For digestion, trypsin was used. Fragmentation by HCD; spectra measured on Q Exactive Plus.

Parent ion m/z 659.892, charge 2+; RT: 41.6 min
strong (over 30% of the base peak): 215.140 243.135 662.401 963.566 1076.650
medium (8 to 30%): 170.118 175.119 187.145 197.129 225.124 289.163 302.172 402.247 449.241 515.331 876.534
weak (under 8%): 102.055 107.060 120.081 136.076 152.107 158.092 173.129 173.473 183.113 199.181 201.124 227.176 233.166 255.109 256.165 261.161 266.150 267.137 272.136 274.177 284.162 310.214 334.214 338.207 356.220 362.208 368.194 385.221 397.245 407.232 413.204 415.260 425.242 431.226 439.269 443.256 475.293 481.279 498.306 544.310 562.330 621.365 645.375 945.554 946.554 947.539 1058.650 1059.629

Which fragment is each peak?
ion	m/z
y7	963.566
a2	215.140
y5	662.401
b2	243.135
y8	1076.650
y6	876.534
y4	515.331
y3	402.247
y1	175.119
y2	289.163
int SK[hydroxyisobutyryl]	302.172
b2-H2O	225.124
int SK[hydroxyisobutyryl]F	449.241
y2-NH3	272.136
int SK[hydroxyisobutyryl]-H2O	284.162
y7-H2O+i	946.554
y7-H2O	945.554
F immonium	120.081
int IS	201.124
y3-NH3	385.221
int ISK[hydroxyisobutyryl]F	562.330
y5-NH3	645.375
int LI-CO	199.181
b3-H2O	338.207
int FL	261.161
int K[hydroxyisobutyryl]FL	475.293
int IS-CO	173.129
y8-NH3	1059.629
y4-NH3	498.306
b4-H2O	425.242
a4	415.260
a1	102.055
int K[hydroxyisobutyryl]F	362.208
int K[hydroxyisobutyryl]F-CO	334.214
int SK[hydroxyisobutyryl]-CO	274.177
b3	356.220
int IS-H2O	183.113
y1-NH3	158.092
int LI	227.176
int FL-CO	233.166
b4	443.256

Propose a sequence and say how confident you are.
1. ELISK[hydroxyisobutyryl]FLLNR: 90%